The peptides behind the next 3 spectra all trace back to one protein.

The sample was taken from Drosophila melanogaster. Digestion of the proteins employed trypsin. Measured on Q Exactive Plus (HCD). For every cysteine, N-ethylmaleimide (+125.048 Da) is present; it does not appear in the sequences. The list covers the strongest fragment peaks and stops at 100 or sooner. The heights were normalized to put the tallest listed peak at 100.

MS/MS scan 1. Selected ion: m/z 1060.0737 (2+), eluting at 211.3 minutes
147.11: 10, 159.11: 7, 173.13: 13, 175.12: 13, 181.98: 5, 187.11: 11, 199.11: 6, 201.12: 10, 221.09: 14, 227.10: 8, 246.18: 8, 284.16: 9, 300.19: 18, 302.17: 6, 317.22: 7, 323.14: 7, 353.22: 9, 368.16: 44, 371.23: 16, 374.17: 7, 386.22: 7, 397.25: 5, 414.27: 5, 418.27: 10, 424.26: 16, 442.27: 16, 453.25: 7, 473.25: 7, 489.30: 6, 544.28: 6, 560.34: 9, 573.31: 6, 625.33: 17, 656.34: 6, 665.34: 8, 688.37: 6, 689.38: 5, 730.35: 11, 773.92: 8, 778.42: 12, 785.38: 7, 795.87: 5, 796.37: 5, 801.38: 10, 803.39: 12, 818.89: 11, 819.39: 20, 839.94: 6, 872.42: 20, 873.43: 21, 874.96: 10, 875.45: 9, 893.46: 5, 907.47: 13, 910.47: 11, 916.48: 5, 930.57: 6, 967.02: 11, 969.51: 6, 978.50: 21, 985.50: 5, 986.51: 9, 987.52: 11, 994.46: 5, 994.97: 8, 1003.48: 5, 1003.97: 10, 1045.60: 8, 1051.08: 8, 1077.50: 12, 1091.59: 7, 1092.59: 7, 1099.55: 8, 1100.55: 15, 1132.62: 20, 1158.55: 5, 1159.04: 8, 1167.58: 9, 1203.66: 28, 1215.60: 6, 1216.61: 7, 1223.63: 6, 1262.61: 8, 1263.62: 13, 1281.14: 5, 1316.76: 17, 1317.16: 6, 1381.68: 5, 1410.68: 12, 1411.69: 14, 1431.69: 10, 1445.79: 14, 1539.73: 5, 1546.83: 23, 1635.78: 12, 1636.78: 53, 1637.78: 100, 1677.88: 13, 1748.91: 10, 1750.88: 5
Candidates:
- SVLAAMTELASDKLEAATAVK, probability 0.99
Annotation: 147.11 y1, 159.11 a2, 187.11 b2, 246.18 y2, 300.19 b3, 317.22 y3, 353.22 b4-18, 371.23 b4, 414.27 a5, 418.27 y4, 424.26 b5-18, 442.27 b5, 489.30 y5, 560.34 y6, 573.31 b6, 656.34 b7-18, 689.38 y7, 773.92 y15^2, 785.38 b8-18, 803.39 b8, 874.96 y17^2, 893.46 b18-17^2, 910.47 y18^2, 916.48 b9, 930.57 y9, 967.02 y19^2, 969.51 b10-18, 978.50 b20-17^2, 987.52 b10, 1045.60 y10, 1132.62 y11, 1203.66 y12, 1445.79 y14, 1546.83 y15, 1677.88 y16, 1748.91 y17

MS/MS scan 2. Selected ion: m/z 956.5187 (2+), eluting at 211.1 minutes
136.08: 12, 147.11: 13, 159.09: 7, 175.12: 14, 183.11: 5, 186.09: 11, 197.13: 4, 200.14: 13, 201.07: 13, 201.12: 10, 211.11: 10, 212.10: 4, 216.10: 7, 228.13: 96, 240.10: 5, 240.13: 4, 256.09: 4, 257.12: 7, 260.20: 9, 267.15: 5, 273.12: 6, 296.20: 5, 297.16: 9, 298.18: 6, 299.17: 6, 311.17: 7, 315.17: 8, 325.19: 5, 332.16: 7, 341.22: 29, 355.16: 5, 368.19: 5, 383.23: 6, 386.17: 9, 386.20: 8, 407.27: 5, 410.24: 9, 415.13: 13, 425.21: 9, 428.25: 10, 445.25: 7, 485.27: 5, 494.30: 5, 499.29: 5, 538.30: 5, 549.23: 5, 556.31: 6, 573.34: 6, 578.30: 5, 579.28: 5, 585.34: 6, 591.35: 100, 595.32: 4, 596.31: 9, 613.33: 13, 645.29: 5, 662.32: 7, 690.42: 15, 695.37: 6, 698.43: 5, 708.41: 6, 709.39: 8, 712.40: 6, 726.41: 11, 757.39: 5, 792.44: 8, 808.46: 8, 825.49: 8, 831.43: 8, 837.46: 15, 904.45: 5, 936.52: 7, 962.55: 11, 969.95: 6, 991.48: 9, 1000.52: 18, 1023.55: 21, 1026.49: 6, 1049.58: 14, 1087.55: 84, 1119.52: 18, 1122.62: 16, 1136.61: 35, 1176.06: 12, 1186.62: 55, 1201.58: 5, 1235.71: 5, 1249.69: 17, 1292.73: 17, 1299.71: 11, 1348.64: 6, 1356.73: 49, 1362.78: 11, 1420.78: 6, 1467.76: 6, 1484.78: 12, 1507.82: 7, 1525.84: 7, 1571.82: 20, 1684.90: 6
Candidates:
- INLSQGLVSYM[Oxidation]VPSFLK, probability 0.99
Annotation: 136.08 Imm-Y, 147.11 y1, 183.11 int LS-18, 186.09 int QG, 197.13 int VP, 200.14 a2, 201.12 int LS, 211.11 b2-17, 216.10 int SQ, 228.13 b2, 260.20 y2, 273.12 int SQG, 297.16 int NLS-18, 299.17 int QGL, 315.17 int NLS, 332.16 int PSF, 341.22 b3, 386.20 int LSQG, 407.27 y3, 410.24 b4-18, 428.25 b4, 445.25 int PSFL, 494.30 y4, 538.30 b5-18, 556.31 b5, 573.34 y5-18, 585.34 a6, 591.35 y5, 595.32 b6-18, 596.31 b6-17, 613.33 b6, 690.42 y6, 698.43 a7, 708.41 b7-18, 709.39 b7-17, 726.41 b7, 808.46 b8-17, 825.49 b8, 837.46 y7, 936.52 y8-64, 1000.52 y8, 1023.55 y9-64, 1087.55 y9, 1122.62 y10-64, 1186.62 y10, 1235.71 y11-64, 1292.73 y12-64, 1299.71 y11, 1356.73 y12, 1420.78 y13-64, 1467.76 y13-17, 1484.78 y13, 1507.82 y14-64, 1571.82 y14, 1684.90 y15

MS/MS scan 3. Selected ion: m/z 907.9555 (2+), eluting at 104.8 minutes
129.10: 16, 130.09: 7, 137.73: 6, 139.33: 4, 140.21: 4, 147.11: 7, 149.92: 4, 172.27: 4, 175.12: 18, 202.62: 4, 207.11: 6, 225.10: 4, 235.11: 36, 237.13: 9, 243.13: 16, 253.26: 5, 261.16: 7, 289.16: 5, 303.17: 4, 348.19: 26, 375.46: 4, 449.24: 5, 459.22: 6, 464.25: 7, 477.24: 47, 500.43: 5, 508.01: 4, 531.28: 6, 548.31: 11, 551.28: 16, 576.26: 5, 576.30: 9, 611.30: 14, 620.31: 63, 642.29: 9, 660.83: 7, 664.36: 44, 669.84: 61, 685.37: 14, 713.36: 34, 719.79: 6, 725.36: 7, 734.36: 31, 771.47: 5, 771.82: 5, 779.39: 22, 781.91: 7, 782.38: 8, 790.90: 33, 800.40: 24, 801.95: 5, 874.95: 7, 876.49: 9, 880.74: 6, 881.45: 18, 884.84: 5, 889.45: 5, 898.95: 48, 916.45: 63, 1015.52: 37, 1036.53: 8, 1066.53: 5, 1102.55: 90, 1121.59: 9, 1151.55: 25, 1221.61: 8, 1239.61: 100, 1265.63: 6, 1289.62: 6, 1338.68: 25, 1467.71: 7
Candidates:
- SFLEVHSVHDISSTTR, probability 0.99
Annotation: 175.12 y1, 207.11 a2, 225.10 int HS, 235.11 b2, 237.13 int VH, 243.13 int LE, 261.16 int FL, 348.19 b3, 449.24 a4, 459.22 b4-18, 464.25 y4, 477.24 b4, 548.31 a5, 551.28 y5, 576.30 b5, 611.30 y11-18^2, 620.31 y11^2, 660.83 y12-18^2, 664.36 y6, 669.84 y12^2, 685.37 a6, 713.36 b6, 725.36 y13-18^2, 734.36 y13^2, 779.39 y7, 781.91 y14-18^2, 782.38 b7-18, 790.90 y14^2, 800.40 b7, 881.45 b8-18, 898.95 p-18^2, 916.45 y8, 1015.52 y9, 1036.53 b9, 1102.55 y10, 1151.55 b10, 1221.61 y11-18, 1239.61 y11, 1338.68 y12, 1467.71 y13

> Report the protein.
Nuclear pore complex protein Nup154 (Nup154, Q9V463).

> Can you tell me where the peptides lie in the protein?
INLSQGLVSYMVPSFLK (233-249), SFLEVHSVHDISSTTR (702-717), SVLAAMTELASDKLEAATAVK (1134-1154).

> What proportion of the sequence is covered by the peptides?
The peptides cover 54 of the 1365 residues, i.e. 4%.